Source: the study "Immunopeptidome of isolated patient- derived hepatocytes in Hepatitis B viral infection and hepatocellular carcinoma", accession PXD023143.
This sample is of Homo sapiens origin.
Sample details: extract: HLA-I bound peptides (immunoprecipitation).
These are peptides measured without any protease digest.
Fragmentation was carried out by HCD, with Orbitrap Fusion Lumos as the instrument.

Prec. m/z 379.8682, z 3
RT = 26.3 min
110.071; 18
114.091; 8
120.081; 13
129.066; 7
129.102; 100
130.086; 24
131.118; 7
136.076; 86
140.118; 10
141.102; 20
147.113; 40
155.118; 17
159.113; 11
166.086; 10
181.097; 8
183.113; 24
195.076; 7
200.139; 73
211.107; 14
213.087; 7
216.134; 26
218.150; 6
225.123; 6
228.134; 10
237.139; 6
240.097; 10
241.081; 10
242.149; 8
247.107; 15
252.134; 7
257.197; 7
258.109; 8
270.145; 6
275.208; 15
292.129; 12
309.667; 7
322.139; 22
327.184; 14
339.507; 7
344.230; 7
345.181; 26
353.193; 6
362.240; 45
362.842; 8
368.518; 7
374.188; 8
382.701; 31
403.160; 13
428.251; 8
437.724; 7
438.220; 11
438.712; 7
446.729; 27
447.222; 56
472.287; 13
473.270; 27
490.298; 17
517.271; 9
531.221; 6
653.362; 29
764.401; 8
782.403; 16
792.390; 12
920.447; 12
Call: NLQEYQSKK
Confidence: confident, 99%
Modified residues: none
Theoretical neutral mass: 1136.5826 Da
Precursor mass error: +0.2 ppm
Matched intensity: 65%
Neutral mass: 1136.583 Da
Peak identities: 129.102 (y1-H2O), 130.086 (y1-NH3), 136.076 (immonium Y), 147.113 (y1), 200.139 (a2), 211.107 (b2-NH3), 216.134 (int. SK), 228.134 (b2), 237.139 (y4-NH3++), 240.097 (int. QE-H2O), 242.149 (int. LQ), 257.197 (y2-H2O), 258.109 (int. QE), 275.208 (y2), 292.129 (int. YQ), 327.184 (y5++), 344.230 (y3-H2O), 362.240 (y3), 382.701 (y6-H2O++), 446.729 (y7-H2O++), 447.222 (y7-NH3++), 472.287 (y4-H2O), 473.270 (y4-NH3), 490.298 (y4), 653.362 (y5), 764.401 (y6-H2O), 782.403 (y6)